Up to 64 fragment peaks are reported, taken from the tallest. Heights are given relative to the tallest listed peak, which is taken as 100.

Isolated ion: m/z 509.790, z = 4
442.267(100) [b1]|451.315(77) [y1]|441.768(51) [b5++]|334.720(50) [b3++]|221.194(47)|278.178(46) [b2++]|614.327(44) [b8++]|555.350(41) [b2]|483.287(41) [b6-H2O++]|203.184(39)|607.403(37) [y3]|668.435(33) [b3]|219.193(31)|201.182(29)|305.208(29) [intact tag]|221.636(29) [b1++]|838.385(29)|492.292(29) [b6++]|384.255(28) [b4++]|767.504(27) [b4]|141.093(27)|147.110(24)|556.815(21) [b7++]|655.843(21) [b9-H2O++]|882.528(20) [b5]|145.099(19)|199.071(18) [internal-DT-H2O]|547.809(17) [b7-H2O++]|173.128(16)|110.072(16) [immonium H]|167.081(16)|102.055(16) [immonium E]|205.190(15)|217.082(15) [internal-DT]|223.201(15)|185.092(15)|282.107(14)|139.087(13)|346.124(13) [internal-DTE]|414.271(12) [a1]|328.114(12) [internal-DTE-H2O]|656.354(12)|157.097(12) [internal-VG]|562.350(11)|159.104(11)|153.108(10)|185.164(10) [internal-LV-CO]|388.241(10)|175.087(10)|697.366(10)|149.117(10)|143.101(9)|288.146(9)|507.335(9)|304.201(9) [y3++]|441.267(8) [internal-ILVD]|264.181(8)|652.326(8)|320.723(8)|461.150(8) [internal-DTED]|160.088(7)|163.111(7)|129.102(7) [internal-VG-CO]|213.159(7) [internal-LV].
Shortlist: {"[iTRAQ8plex]-HILVDTEDTTVGK[iTRAQ8plex]": 0.99}
Mods: an iTRAQ 8-plex tag on the N-terminus and an iTRAQ 8-plex tag on K13 | Molecular formula: C75[13C]14H150N22[15N]2O29 | Theoretical neutral mass: 2035.1411 Da | Backbone bonds with an ion: 10 of 12 | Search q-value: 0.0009 | Stretches of unproven order: V11-G12

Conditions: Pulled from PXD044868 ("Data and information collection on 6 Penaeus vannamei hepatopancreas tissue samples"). The specimen is from Penaeus vannamei. Sample details: material: hepatopancreas; treatment: white spot syndrome virus infection; time: 12 h post infection. Digestion was done with trypsin. Spectra were acquired on Q Exactive HF.